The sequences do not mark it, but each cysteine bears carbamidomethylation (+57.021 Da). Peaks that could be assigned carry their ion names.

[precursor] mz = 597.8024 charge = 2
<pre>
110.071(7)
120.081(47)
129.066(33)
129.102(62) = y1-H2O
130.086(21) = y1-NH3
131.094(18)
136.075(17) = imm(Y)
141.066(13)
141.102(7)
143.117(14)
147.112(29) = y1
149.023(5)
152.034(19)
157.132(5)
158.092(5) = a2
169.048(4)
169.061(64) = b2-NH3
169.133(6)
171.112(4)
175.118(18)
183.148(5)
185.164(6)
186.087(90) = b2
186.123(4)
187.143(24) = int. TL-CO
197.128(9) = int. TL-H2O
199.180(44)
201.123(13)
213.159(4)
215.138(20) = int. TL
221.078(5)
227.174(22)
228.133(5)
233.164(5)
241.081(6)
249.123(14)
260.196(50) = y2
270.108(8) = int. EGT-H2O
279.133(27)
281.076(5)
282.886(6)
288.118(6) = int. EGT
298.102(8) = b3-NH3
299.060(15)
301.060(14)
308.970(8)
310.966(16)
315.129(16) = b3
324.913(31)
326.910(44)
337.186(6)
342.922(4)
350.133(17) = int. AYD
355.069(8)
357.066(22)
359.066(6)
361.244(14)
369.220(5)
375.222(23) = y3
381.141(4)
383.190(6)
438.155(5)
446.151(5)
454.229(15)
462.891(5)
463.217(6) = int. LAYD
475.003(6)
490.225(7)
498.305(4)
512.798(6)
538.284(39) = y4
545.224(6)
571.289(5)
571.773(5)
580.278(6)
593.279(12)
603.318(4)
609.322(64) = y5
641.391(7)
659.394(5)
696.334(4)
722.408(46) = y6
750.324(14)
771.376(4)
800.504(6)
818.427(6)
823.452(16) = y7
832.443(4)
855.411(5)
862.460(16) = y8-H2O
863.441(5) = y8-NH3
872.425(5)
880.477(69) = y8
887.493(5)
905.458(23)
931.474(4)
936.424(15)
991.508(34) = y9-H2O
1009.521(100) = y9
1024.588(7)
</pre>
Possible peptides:
#1 GQEGTLAYDLK (very high, 99%)
Mods: none
Molecular formula: C52H83N13O19
Monoisotopic mass: 1193.5928 Da
Bond coverage: 9 of 10
From protein: GON-4-like protein (GON4L, Q3T8J9)
Residues: 258-268
Order not shown by the fragments: G1-Q2

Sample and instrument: Sample species: Homo sapiens. Digestion: trypsin. Ions fragmented via HCD.